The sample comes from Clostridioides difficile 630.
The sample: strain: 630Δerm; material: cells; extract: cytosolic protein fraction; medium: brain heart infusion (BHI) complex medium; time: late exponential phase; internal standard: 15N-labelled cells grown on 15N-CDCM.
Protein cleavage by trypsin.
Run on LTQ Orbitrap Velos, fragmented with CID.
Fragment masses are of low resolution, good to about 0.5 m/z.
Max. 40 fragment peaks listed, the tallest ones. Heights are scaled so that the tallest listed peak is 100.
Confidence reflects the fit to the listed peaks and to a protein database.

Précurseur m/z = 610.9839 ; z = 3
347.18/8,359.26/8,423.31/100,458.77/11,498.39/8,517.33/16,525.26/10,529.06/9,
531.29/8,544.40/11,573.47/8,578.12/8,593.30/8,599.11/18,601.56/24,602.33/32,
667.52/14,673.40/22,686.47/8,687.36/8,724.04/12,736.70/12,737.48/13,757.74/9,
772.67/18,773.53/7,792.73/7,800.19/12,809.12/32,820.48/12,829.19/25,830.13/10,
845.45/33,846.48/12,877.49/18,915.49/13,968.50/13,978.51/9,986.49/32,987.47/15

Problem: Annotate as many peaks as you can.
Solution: 359.26 -> y3 +AIR, 544.40 -> y5 +NA, 845.45 -> y8 +PGM[Oxidation], 423.31 -> y8^2+, 573.47 -> y12^2+, 667.52 -> y14^2+ +TS, 724.04 -> y15^2+ +L, 809.12 -> y17^2+ +GL, 498.39 -> b5, 686.47 -> b7 +TS, 915.49 -> b10 +GGD, 986.49 -> b11 +A, 736.70 -> b16^2+, 772.67 -> b17^2+ +A, 829.19 -> b18^2+ +I, 673.40 -> y6-18, 968.50 -> b11-18, 846.48 -> y8 M+1, 987.47 -> b11 M+1

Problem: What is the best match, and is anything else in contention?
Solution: TIGLLTSGGDAPGM[Oxidation]NAAIR
Confidence in the match: 0.98

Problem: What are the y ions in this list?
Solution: y3, y5, y8, y12, y14, y15 and y17.

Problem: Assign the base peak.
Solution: The m/z 423.31 peak is y8^2+, meaning the last 8 residues (PGMNAAIR), charge 2+.

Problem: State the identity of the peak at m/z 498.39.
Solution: The signal at m/z 498.39 is annotated b5: the first 5 residues (TIGLL), charge 1+.